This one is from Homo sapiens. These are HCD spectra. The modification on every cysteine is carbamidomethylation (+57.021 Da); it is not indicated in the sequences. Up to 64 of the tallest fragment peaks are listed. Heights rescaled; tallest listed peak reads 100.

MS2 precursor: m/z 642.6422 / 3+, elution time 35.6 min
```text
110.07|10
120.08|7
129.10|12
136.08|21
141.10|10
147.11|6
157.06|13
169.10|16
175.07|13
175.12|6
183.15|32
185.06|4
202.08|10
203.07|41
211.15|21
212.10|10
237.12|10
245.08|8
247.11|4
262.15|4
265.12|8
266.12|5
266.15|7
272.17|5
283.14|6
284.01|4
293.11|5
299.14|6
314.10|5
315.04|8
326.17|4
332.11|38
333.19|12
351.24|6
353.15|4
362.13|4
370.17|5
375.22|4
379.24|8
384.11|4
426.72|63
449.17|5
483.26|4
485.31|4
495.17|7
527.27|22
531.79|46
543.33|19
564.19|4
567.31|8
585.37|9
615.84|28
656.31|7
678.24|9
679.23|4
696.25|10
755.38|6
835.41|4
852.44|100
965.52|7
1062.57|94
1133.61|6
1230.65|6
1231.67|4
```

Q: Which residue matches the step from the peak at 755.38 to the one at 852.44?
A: Observed 97.06, residue mass 97.05, matched to proline (P).

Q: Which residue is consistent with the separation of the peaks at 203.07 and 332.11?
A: Difference 129.04, in line with glutamate (E) (residue mass 129.04).

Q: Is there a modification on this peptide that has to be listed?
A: Negative.

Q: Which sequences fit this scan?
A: SDEYSNPAPLPLDQHSR
Chance of being right: 0.99

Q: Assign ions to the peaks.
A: 110.07 is imm(H) | 136.08 is imm(Y) | 141.10 is int(PA-CO) | 169.10 is int(PA) | 175.07 is a2 | 175.12 is y1 | 183.15 is int(PL-CO) | 185.06 is b2-H2O | 202.08 is int(SN) | 203.07 is b2 | 211.15 is int(PL) | 212.10 is int(NP) | 245.08 is int(DE) | 262.15 is y2 | 265.12 is int(EY-CO) | 266.15 is int(PAP) | 283.14 is int(NPA) | 293.11 is int(EY) | 299.14 is int(SNP) | 314.10 is b3-H2O | 326.17 is int(PLD) | 332.11 is b3 | 370.17 is int(SNPA) | 379.24 is int(PAPL) | 426.72 is y7 2+ | 483.26 is y8 2+ | 495.17 is b4 | 527.27 is y4 | 531.79 is y9 2+ | 564.19 is b5-H2O | 567.31 is y10 2+ | 615.84 is y11 2+ | 678.24 is b6-H2O | 696.25 is b6 | 755.38 is y6 | 835.41 is y7-NH3 | 852.44 is y7 | 965.52 is y8 | 1062.57 is y9 | 1133.61 is y10

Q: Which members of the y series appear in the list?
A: y1, y2, y4, y6, y7, y8, y9, y10 and y11.

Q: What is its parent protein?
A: Leupaxin (LPXN, O60711), residues 19 to 35.